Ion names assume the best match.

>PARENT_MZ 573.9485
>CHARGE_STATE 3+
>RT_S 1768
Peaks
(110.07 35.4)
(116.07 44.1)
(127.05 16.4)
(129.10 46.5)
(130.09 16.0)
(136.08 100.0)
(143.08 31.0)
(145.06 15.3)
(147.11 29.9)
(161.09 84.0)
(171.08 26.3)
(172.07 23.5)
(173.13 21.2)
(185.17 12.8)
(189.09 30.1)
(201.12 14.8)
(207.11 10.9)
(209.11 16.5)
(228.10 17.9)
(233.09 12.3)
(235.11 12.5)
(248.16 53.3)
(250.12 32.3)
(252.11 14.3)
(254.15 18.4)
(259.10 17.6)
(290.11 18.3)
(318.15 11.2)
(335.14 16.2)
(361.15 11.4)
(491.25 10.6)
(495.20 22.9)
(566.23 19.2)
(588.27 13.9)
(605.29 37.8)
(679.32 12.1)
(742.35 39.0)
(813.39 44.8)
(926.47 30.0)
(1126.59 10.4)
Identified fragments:
147.11	y1 +K
248.16	y2 +T
491.25	y4 +QD
605.29	y5 +N
742.35	y6 +H
813.39	y7 +A
926.47	y8 +I
1126.59	y10 +TV
189.09	b2 +TS
129.10	y1-H2O
130.09	y1-NH3
116.07	y2-NH3^2
588.27	y5-NH3
171.08	b2-H2O
228.10	b3-H2O
161.09	a2
127.05	internal SG-H2O
145.06	internal SG
172.07	internal GN
173.13	internal TV-CO
201.12	internal TV
207.11	internal YA-CO
209.11	internal AH
235.11	internal YA
252.11	internal HN
259.10	internal SGN
335.14	internal GNY
495.20	internal HNQD
110.07	imm H
136.08	imm Y
Proposed peptide: TSGNYATVIAHNQDTK
Estimated probability: 0.99
Mods: none
Explained intensity: 83%

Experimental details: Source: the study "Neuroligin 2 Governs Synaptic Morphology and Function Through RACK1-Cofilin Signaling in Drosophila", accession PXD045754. The analysed material came from Drosophila melanogaster. Conditions of this sample: extract: affinity pull-down. Digestion was done with trypsin. MS instrument: Q Exactive | fragmentation: HCD.